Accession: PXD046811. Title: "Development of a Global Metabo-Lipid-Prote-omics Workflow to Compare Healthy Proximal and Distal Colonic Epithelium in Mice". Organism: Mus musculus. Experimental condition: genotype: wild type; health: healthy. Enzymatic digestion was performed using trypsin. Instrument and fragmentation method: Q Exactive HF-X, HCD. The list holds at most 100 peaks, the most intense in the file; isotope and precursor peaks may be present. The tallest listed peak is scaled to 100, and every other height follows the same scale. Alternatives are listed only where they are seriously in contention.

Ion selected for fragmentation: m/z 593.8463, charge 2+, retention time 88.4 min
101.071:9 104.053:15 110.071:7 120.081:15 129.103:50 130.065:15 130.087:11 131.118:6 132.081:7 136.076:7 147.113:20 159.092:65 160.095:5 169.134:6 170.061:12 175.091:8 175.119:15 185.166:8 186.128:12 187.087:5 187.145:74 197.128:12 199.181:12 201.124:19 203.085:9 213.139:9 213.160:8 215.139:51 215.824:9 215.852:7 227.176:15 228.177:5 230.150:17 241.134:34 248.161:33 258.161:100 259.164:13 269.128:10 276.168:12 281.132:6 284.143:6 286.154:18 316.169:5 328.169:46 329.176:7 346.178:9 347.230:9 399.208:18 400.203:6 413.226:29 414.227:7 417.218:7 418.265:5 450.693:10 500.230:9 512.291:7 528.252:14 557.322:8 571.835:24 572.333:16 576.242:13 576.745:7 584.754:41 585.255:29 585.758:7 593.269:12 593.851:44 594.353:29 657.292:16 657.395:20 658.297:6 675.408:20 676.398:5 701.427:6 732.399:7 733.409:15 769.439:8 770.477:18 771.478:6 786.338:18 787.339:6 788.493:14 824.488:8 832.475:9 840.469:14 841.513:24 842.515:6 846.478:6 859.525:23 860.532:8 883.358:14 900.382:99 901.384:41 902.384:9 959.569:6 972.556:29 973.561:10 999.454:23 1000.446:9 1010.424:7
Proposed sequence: TLMALGS[Dehydrated]LAVTK, 70%
Observed mass: 1185.678 Da
Assigned peaks:
| m/z | ion |
|---|---|
| 147.113 | y1 |
| 248.161 | y2 |
| 347.230 | y3 |
| 418.265 | y4 |
| 657.395 | y7 |
| 770.477 | y8 |
| 841.513 | y9 |
| 972.556 | y10 |
| 215.139 | b2 |
| 346.178 | b3 |
| 417.218 | b4 |
| 769.439 | b8 |
| 840.469 | b9 |
| 129.103 | y1-H2O |
| 130.087 | y1-NH3 |
| 230.150 | y2-H2O |
| 824.488 | y9-NH3 |
| 197.128 | b2-H2O |
| 328.169 | b3-H2O |
| 399.208 | b4-H2O |
| 512.291 | b5-H2O |
| 187.145 | a2 |
| 593.851 | precursor++ |
| 316.169 | internal LMA |
| 104.053 | imm. M |
| 594.353 | precursor++ isotope |
| 771.478 | y8 isotope |
| 842.515 | y9 isotope |
| 973.561 | y10 isotope |